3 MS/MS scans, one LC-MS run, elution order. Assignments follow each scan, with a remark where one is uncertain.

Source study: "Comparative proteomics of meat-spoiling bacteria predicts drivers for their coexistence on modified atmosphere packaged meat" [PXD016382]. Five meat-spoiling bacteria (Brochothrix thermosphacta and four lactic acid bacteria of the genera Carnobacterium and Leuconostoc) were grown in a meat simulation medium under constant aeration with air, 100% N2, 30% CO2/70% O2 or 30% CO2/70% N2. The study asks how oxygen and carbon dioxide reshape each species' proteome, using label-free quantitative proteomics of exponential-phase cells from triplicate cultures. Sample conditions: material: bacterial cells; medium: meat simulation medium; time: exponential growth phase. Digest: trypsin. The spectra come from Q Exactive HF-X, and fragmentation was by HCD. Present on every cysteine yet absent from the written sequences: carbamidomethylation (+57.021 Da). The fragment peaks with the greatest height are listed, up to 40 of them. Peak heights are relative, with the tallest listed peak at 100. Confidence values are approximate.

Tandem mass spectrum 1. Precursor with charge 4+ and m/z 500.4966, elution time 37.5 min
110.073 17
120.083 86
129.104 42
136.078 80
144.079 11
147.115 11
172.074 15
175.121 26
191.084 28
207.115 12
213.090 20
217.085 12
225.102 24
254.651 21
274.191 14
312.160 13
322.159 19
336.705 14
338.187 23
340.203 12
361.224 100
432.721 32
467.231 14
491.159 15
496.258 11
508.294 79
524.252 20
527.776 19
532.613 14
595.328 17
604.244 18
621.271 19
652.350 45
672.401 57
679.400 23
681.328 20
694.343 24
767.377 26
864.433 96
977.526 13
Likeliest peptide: NSSDSRTEEALKDVYER
Estimated probability: 30%
Labelled peaks: 136.078 is immonium Y | 175.121 is y1 | 467.231 is y3 | 532.613 is y13(3+) | 681.328 is y5

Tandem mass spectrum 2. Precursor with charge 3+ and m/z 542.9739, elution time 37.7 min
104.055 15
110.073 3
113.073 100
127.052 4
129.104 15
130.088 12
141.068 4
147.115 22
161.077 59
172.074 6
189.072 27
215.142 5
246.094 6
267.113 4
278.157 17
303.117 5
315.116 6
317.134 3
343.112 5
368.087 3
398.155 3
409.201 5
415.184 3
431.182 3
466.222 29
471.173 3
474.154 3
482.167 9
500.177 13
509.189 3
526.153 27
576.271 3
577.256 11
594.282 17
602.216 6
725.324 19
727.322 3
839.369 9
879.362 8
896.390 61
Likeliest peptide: ELLKDYPNHSGIIK
Estimated probability: 35%
Labelled peaks: 110.073 is immonium H | 130.088 is y1-17 | 147.115 is y1 | 215.142 is a2

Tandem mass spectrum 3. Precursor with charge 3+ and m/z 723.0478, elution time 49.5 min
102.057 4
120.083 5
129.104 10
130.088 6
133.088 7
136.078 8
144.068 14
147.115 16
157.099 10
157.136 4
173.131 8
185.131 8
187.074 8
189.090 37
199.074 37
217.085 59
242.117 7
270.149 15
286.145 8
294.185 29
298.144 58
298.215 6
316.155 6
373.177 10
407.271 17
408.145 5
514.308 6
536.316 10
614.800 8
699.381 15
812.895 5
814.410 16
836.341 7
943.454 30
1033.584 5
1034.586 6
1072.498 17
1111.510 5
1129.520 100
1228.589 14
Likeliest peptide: no peptide assigned